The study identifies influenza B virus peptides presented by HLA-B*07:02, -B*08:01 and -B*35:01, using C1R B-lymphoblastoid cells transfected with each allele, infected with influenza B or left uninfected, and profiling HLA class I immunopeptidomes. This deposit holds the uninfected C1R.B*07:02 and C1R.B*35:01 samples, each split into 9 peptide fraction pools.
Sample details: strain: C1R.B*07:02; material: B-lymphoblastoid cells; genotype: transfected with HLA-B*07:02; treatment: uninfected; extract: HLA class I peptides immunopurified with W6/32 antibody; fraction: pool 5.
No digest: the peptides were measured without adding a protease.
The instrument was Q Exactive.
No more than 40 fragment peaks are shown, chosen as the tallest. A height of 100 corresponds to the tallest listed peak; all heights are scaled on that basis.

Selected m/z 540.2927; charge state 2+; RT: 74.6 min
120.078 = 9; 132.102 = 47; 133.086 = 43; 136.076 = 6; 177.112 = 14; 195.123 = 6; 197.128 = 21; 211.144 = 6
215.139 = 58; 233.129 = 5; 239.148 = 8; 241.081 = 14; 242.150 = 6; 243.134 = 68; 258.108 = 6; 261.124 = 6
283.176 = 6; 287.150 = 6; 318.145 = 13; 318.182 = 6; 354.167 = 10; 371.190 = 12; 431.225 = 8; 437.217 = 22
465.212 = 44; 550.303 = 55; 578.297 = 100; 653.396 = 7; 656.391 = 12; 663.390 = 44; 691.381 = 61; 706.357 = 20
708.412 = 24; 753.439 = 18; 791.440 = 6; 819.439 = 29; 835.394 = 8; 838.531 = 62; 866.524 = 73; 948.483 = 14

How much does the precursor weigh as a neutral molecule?
Neutral mass = 2 × (m/z − 1.00728) = 1078.571 Da.

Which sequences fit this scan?
LPYGFIQEL (confidence 99%)

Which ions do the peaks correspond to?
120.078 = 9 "F immonium"; 132.102 = 47 "y1"; 133.086 = 43 "?"; 136.076 = 6 "Y immonium"; 177.112 = 14 "?"; 195.123 = 6 "?"; 197.128 = 21 "?"; 211.144 = 6 "b2"
215.139 = 58 "?"; 233.129 = 5 "?"; 239.148 = 8 "?"; 241.081 = 14 "?"; 242.150 = 6 "?"; 243.134 = 68 "y2-H2O"; 258.108 = 6 "?"; 261.124 = 6 "?"
283.176 = 6 "?"; 287.150 = 6 "?"; 318.145 = 13 "PYG internal"; 318.182 = 6 "GFI internal"; 354.167 = 10 "?"; 371.190 = 12 "y3-H2O"; 431.225 = 8 "b4"; 437.217 = 22 "?"
465.212 = 44 "PYGF internal"; 550.303 = 55 "a5"; 578.297 = 100 "b5"; 653.396 = 7 "?"; 656.391 = 12 "?"; 663.390 = 44 "a6"; 691.381 = 61 "b6"; 706.357 = 20 "PYGFIQ internal"
708.412 = 24 "?"; 753.439 = 18 "?"; 791.440 = 6 "a7"; 819.439 = 29 "b7"; 835.394 = 8 "?"; 838.531 = 62 "?"; 866.524 = 73 "?"; 948.483 = 14 "b8"

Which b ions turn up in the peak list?
b2, b4, b5, b6, b7 and b8.